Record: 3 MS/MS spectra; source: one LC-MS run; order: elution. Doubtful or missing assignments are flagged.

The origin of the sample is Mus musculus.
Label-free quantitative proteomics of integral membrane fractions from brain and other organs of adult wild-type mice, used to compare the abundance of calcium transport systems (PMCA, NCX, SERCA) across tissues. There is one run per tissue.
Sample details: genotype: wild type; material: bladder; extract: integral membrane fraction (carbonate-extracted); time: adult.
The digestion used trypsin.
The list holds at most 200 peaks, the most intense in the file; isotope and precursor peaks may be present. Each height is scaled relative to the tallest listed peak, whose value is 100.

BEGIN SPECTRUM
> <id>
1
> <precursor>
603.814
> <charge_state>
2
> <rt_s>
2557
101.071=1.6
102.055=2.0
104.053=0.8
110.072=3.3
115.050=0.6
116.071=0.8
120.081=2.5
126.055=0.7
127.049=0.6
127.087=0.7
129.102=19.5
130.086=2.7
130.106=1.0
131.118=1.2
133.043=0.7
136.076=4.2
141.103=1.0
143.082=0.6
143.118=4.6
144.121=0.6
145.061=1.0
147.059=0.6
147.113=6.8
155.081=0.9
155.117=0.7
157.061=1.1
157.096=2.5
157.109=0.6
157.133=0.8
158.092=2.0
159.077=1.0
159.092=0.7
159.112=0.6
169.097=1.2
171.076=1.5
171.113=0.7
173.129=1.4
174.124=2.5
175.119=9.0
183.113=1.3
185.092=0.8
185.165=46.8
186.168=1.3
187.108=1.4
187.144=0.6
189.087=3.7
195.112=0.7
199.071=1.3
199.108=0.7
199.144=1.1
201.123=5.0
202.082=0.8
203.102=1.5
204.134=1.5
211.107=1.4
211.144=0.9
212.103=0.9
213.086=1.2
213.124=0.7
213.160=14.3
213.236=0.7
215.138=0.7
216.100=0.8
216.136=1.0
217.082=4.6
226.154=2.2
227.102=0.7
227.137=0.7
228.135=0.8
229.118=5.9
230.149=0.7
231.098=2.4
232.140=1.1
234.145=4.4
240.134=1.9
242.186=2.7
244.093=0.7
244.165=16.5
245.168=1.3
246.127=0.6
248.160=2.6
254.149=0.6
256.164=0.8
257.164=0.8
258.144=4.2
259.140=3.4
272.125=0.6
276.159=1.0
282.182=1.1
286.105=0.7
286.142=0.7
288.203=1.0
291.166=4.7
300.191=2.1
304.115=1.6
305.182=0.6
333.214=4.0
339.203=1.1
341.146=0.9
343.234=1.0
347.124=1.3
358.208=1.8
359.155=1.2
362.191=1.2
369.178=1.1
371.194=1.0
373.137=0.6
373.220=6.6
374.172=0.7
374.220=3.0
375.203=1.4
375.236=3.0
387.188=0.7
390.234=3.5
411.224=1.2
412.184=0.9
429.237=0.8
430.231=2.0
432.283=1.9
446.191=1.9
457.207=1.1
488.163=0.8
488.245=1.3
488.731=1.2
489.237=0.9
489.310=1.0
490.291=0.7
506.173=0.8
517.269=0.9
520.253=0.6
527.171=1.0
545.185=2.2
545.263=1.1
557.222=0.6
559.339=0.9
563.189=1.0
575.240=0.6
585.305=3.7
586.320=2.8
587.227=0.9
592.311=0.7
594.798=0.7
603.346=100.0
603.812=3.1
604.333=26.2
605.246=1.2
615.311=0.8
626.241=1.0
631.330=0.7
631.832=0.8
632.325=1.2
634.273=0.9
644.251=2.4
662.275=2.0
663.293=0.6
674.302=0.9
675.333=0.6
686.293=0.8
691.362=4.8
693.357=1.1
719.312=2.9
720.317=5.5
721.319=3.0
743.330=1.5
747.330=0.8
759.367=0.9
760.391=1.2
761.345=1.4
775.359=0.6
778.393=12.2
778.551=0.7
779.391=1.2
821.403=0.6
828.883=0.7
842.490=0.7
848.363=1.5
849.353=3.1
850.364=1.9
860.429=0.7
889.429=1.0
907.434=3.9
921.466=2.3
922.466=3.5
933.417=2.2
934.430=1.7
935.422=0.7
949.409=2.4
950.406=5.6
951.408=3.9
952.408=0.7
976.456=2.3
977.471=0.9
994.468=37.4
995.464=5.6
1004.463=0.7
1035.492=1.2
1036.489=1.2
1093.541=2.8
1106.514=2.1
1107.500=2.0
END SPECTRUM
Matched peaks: imm(E) at 102.06, y1-18 at 129.10, y1-17 at 130.09, y1-18 iso1 at 130.11, y1 at 147.11, VS-28 internal at 159.11, VS-18 internal at 169.10, a2 at 185.17, a2 iso1 at 186.17, VS internal at 187.11, SE-28 internal at 189.09, SE-18 internal at 199.07, VV internal at 199.14, b2 at 213.16, y2-18 at 216.14, SE internal at 217.08, y2 at 234.15, D[+57.0215]V internal at 272.13, b3-18 at 282.18, SES-18 internal at 286.11, b3 at 300.19, SES internal at 304.12, y3 at 333.21, SD[+57.0215]V-18 internal at 341.15, SD[+57.0215]V internal at 359.16, D[+57.0215]VV internal at 371.19, b4-18 at 411.22, b4 at 429.24, y4 at 432.28, SSD[+57.0215]V internal at 446.19, y9-18^2+ at 488.73, y9-18^2+ iso1 at 489.24, y5-18 at 586.32, precursor^2+ at 603.81, y6 at 691.36, y7 at 778.39, y7 iso1 at 779.39, y8-18 at 889.43, y8 at 907.43, y9-18 at 976.46, y9 at 994.47, y9 iso1 at 995.46, y10 at 1093.54
Ranking: {"LVSESSD[+57.0215]VVSK": "75%"}

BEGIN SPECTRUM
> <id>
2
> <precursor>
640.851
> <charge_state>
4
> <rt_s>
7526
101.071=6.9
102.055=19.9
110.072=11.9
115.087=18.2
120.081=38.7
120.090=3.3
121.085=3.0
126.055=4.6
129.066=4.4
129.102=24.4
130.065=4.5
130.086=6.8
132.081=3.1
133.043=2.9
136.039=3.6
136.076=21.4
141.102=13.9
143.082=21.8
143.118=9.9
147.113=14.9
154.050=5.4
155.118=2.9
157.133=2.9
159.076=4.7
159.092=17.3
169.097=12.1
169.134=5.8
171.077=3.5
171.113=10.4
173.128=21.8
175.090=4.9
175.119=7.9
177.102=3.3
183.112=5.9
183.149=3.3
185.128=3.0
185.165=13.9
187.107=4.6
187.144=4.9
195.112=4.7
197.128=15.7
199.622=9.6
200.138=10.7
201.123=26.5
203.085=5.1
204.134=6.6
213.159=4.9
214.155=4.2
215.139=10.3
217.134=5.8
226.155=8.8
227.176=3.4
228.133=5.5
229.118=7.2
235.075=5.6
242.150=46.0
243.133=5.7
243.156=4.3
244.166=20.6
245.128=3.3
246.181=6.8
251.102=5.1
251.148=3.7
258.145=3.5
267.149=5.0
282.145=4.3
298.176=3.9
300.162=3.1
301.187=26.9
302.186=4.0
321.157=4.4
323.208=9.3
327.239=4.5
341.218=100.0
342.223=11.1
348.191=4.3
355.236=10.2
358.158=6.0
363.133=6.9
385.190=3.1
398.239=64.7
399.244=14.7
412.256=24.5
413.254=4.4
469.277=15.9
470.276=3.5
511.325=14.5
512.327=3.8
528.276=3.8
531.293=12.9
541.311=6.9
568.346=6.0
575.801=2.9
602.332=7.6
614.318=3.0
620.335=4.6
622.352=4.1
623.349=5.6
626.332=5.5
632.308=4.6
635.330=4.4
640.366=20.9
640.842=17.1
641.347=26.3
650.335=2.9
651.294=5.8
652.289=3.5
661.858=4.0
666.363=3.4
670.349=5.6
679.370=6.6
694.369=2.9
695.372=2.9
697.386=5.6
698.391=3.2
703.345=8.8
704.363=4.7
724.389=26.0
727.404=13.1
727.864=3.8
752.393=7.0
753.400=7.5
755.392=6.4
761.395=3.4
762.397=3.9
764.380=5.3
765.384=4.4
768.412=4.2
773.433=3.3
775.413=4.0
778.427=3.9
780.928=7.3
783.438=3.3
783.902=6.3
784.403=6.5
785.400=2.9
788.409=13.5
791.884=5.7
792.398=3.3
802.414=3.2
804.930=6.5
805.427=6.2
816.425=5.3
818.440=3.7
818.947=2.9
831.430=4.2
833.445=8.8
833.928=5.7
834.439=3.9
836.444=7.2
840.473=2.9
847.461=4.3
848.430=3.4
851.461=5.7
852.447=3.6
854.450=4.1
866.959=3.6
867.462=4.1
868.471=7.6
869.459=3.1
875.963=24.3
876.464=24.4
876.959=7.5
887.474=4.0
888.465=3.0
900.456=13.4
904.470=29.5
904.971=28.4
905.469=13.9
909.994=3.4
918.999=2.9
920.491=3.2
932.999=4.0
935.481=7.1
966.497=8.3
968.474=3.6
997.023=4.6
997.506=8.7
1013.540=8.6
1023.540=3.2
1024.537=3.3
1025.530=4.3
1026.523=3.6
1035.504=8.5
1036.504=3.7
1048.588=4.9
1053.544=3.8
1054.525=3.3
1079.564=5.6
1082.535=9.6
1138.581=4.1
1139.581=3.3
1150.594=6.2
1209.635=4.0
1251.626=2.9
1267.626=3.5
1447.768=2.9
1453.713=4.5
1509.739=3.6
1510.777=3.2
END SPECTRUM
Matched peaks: none made
Ranking: unassigned

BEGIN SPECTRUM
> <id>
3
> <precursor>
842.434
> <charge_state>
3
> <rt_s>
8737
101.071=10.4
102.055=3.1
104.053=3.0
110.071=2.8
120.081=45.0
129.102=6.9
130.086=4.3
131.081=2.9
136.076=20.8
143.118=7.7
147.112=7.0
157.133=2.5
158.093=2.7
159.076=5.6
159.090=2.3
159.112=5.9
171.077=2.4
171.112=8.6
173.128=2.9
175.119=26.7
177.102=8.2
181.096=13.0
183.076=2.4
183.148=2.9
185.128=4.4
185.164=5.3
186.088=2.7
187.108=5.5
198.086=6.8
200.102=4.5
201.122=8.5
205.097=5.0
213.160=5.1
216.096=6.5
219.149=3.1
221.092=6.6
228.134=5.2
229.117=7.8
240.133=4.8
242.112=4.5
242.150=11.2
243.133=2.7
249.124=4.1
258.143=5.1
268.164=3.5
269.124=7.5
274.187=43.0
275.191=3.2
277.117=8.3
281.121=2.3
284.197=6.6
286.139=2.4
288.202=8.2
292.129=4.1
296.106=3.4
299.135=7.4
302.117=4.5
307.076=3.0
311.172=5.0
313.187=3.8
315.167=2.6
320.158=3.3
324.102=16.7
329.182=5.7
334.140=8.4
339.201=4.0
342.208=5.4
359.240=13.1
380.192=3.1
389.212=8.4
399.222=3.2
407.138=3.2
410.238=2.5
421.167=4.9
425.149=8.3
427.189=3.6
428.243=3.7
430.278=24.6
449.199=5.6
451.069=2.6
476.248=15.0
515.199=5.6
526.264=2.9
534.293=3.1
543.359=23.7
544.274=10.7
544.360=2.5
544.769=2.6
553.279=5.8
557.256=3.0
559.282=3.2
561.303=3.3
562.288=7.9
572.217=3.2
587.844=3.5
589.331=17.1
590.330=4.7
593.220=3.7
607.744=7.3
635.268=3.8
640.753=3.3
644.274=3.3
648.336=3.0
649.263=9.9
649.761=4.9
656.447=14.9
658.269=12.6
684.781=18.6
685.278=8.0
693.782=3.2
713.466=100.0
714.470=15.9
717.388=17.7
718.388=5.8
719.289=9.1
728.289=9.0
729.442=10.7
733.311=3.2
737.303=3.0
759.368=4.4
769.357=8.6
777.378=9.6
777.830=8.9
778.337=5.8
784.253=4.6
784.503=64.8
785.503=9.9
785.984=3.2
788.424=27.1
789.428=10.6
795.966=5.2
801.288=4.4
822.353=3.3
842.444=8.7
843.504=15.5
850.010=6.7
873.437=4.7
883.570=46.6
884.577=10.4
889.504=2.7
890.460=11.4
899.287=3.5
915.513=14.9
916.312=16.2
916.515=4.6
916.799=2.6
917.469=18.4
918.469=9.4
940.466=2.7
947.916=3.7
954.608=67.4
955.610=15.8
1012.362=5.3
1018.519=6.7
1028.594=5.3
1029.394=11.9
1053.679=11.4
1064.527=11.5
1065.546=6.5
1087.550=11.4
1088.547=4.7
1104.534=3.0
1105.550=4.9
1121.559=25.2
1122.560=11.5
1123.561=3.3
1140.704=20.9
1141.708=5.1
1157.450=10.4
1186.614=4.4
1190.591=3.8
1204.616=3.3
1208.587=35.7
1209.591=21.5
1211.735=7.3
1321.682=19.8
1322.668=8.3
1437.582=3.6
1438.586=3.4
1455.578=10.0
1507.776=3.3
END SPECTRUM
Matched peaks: imm(Q) at 101.07, imm(E) at 102.06, imm(F) at 120.08, imm(Y) at 136.08, y1-17 at 158.09, y1 at 175.12, b2 at 221.09, ISG-18 internal at 240.13, ISG internal at 258.14, y2 at 274.19, y2 iso1 at 275.19, GVQ[+0.9840] internal at 286.14, SGF internal at 292.13, LSQ-18 internal at 311.17, AQL internal at 313.19, QSV internal at 315.17, b3 at 320.16, LSQ internal at 329.18, GFE internal at 334.14, y3 at 389.21, GVQ[+0.9840]L internal at 399.22, b4 at 449.20, y4 at 476.25, a5 at 534.29, b5-18 at 544.27, b5 at 562.29, y5 at 589.33, y5 iso1 at 590.33, y6 at 717.39, y6 iso1 at 718.39, b7-18 at 759.37, b7 at 777.38, y7 at 788.42, y7 iso1 at 789.43, b8-17 at 873.44, b8 at 890.46, y8 at 917.47, y8 iso1 at 918.47, b9 at 1018.52, y9 at 1064.53, b10-18 at 1087.55, b10-18 iso1 at 1088.55, y10-17 at 1104.53, b10 at 1105.55, y10 at 1121.56, y10 iso1 at 1122.56, y10 iso2 at 1123.56, b11-18 at 1186.61, y11-18 at 1190.59, b11 at 1204.62, y11 at 1208.59, y11 iso1 at 1209.59, y12 at 1321.68, y14 at 1507.78
Ranking: {"YGVQ[+0.9840]LSQIQSVISGFEAQLSDVR": "95%"}
Molecular formula: C111H177N29O38; Matched intensity: 35%